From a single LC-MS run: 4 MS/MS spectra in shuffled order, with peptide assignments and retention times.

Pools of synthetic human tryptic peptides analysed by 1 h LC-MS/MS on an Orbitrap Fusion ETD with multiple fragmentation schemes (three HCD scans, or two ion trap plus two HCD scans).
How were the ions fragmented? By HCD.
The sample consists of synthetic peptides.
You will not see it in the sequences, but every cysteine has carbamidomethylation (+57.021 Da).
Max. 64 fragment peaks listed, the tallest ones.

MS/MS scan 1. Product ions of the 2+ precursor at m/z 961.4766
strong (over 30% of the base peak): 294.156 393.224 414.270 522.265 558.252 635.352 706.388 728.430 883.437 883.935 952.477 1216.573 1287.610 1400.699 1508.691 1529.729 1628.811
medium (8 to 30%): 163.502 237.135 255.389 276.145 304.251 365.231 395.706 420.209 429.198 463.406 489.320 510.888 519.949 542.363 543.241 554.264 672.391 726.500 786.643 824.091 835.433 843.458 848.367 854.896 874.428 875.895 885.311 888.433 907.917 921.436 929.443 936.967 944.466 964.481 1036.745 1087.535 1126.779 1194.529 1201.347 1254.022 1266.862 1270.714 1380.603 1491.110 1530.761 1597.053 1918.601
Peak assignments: 414.270 y4+ | 542.363 y5+ +K | 728.430 y7+ +GE | 843.458 y8+ +D | 1087.535 y10+ +ED | 1216.573 y11+ +E | 1287.610 y12+ +A | 1400.699 y13+ +L | 1529.729 y14+ +E | 1628.811 y15+ +V | 883.437 y16++ +H | 294.156 b3+ +GVH | 393.224 b4+ +V | 522.265 b5+ +E | 635.352 b6+ +L | 706.388 b7+ +A | 835.433 b8+ +E | 964.481 b9+ +E | 1194.529 b11+ +DD | 1380.603 b13+ +GE | 1508.691 b14+ +K | 888.433 b17++ +PGL | 874.428 y16-H2O++ | 276.145 b3-H2O+ | 365.231 a4+ | 952.477 precursor-H2O++ | 237.135 internal VH | 883.935 y16++ M+1
Suggested sequence: GVHVELAEEDDGEKPGLK
Confidence: firm, 99%
Recorded at 28.7 min

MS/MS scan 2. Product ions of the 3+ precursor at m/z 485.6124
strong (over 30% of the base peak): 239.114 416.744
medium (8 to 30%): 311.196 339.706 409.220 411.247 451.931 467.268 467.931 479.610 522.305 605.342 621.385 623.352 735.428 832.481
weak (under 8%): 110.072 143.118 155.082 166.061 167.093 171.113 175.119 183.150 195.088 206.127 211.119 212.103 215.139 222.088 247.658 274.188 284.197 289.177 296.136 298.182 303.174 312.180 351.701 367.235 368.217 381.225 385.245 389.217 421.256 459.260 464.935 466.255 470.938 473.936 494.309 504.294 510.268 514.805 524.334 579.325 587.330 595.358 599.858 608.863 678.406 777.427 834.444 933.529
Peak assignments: 175.119 y1+ +R | 274.188 y2+ +V | 411.247 y3+ +H | 206.127 y3++ | 524.334 y4+ +I | 621.385 y5+ +P | 311.196 y5++ | 678.406 y6+ +G | 339.706 y6++ | 735.428 y7+ +G | 368.217 y7++ | 832.481 y8+ +P | 416.744 y8++ | 933.529 y9+ +T | 467.268 y9++ | 608.863 y12++ +GLL | 451.931 y13+++ +H | 239.114 b2+ +TH | 296.136 b3+ +G | 409.220 b4+ +L | 522.305 b5+ +L | 623.352 b6+ +T | 312.180 b6++ | 777.427 b8+ +PG | 389.217 b8++ | 834.444 b9+ +G | 466.255 b10++ +P | 514.805 y10-H2O++ | 599.858 y12-H2O++ | 504.294 b5-H2O+ | 605.342 b6-H2O+ | 303.174 b6-H2O++ | 351.701 b7-H2O++ | 211.119 a2+ | 381.225 a4+ | 494.309 a5+ | 595.358 a6+ | 479.610 precursor-H2O+++ | 143.118 internal GL-CO | 155.082 internal PG | 167.093 internal HG-CO | 171.113 internal GL | 195.088 internal HG | 212.103 internal PGG | 215.139 internal LT | 284.197 internal GLL | 385.245 internal GLLT | 421.256 internal HGLL | 110.072 imm H
Suggested sequence: THGLLTPGGPIHVR
Confidence: firm, 99%
Recorded at 31.9 min

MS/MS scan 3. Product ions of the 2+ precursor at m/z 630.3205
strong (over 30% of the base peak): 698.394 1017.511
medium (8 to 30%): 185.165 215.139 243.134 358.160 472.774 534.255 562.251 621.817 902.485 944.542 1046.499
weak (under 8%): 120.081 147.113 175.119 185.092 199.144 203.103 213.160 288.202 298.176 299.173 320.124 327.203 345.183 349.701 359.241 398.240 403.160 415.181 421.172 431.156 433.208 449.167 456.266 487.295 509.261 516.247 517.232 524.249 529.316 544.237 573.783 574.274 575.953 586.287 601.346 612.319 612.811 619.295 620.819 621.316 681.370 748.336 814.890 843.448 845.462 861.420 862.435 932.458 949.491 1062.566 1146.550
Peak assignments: 175.119 y1+ +R | 288.202 y2+ +L | 359.241 y3+ +A | 487.295 y4+ +Q | 601.346 y5+ +N | 698.394 y6+ +P | 349.701 y6++ | 845.462 y7+ +F | 902.485 y8+ +G | 1017.511 y9+ +D | 509.261 y9++ | 1146.550 y10+ +E | 573.783 y10++ | 243.134 b2+ +LE | 358.160 b3+ +D | 415.181 b4+ +G | 562.251 b5+ +F | 681.370 y6-NH3+ | 544.237 b5-H2O+ | 215.139 a2+ | 534.255 a5+ | 621.316 precursor-H2O++ | 621.817 precursor-NH3++ | 320.124 internal DGF | 449.167 internal EDGF | 120.081 imm F
Suggested sequence: LEDGFPNQALR
Confidence: firm, 99%
Recorded at 35.4 min

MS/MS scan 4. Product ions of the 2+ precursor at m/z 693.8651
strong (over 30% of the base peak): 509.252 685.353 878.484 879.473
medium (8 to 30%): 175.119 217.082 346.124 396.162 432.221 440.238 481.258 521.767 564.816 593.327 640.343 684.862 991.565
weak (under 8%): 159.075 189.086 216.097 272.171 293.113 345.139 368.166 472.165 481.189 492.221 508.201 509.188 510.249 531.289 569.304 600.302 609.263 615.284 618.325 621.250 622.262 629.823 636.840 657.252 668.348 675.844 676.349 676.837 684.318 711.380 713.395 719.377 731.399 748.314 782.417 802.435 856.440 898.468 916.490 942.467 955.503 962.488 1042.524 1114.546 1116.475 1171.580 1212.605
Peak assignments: 175.119 y1+ +R | 432.221 y4+ +AAD | 531.289 y5+ +V | 668.348 y6+ +H | 878.484 y8+ +PI | 991.565 y9+ +L | 564.816 y10++ +H | 593.327 y11++ +G | 636.840 y12++ +S | 396.162 b4+ | 509.252 b5+ +L | 719.377 b7+ +PI | 856.440 b8+ +H | 955.503 b9+ +V | 1212.605 b12+ +AAD | 492.221 b5-NH3+ | 368.166 a4+ | 684.862 precursor-H2O++ | 685.353 precursor-NH3++
Suggested sequence: NSGHLPIHVAADR
Confidence: firm, 99%
Recorded at 24.7 min